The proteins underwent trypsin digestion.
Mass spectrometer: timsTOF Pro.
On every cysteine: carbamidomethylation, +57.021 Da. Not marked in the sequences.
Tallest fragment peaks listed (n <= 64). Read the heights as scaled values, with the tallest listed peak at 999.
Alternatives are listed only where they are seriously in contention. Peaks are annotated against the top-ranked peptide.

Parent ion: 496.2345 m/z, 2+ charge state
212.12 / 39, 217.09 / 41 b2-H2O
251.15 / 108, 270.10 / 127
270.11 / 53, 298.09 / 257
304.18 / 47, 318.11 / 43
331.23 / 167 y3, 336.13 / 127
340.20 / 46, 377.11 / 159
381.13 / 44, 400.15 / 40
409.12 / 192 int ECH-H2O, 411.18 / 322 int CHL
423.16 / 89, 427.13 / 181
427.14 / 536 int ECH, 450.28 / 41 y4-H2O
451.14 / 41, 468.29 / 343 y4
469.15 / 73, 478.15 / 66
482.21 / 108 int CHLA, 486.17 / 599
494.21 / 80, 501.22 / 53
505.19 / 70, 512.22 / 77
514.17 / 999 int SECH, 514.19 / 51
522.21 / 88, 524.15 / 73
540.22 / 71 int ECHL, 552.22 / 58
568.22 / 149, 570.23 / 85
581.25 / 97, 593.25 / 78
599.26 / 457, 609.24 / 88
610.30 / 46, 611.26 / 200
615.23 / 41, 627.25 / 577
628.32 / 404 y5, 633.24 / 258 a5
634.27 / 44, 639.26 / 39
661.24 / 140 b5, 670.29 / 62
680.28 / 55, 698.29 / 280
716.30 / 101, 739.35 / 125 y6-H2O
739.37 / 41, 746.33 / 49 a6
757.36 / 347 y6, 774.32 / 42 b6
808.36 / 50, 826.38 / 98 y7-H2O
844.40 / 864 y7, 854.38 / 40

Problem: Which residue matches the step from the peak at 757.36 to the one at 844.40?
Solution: The spacing of 87.04 matches serine (S), whose residue mass is 87.03.

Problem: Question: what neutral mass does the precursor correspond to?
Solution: Subtract 1.00728 from the m/z and multiply the result by 2: 990.454 Da.

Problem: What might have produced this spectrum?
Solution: FSECHLAK
Confidence: high

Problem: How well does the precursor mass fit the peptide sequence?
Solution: The theoretical m/z is 496.2369, which gives an error of -4.9 ppm.

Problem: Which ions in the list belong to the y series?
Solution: y3, y4, y5, y6 and y7.